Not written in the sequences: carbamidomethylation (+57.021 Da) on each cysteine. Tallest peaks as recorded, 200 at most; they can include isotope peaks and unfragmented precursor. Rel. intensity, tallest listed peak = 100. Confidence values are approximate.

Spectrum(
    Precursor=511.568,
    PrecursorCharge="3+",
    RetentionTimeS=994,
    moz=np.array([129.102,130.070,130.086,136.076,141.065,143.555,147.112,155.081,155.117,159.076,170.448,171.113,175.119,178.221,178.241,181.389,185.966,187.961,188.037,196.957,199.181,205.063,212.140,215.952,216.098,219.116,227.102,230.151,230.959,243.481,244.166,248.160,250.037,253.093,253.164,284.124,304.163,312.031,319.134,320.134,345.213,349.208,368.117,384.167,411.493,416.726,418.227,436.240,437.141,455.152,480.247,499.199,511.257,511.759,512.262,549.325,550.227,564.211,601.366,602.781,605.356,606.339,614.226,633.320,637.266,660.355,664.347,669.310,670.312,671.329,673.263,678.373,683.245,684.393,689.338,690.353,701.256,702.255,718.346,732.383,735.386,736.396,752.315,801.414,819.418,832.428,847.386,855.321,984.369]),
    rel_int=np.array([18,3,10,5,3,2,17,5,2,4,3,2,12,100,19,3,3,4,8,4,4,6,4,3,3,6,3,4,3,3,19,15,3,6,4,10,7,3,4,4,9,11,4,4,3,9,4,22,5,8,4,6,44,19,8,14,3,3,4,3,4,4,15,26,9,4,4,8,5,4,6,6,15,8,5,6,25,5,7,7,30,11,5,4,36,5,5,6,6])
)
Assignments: 129.10 is y1-H2O; 130.09 is y1-NH3; 147.11 is y1; 219.12 is a2; 230.15 is y2-H2O; 248.16 is y2; 284.12 is internal PGE; 349.21 is y3; 368.12 is internal HDD; 384.17 is b3; 416.73 is y8(2+); 418.23 is y4-H2O; 436.24 is y4; 455.15 is internal HDDS; 499.20 is b4; 549.33 is y5; 550.23 is b5-CH4SO; 614.23 is b5; 660.36 is y6-H2O; 673.26 is a6; 678.37 is y6; 683.25 is b6-H2O; 701.26 is b6; 702.26 is b6 13C; 735.39 is y7; 736.40 is y7 13C; 832.43 is y8; 855.32 is b8; 984.37 is b9
Candidate: M(+15.99)VHDDSPGEISTTK [0.99]
Molecular formula: C62H101N17O26S | Calculated monoisotopic mass: 1531.6824 Da | Cleavages seen: 11 of 13 | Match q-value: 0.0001 | Stretches of unproven order: M1-H3

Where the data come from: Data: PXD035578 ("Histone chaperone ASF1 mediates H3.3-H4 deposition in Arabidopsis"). The biological material was derived from Arabidopsis thaliana. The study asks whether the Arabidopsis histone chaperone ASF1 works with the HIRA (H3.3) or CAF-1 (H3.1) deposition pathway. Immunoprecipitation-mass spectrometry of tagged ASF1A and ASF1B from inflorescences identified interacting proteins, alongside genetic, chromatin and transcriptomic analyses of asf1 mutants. Co-immunoprecipitation of epitope-tagged ASF1 from young inflorescences; urea digestion with Lys-C and trypsin; C18 desalting; 140 min nano-LC gradient on an in-house ReproSil C18 column; Orbitrap Fusion/Lumos MS/MS. The sample: strain: Col-0; method: IP-MS, 140 min gradient, Orbitrap. Digestion: trypsin. Ions fragmented via HCD.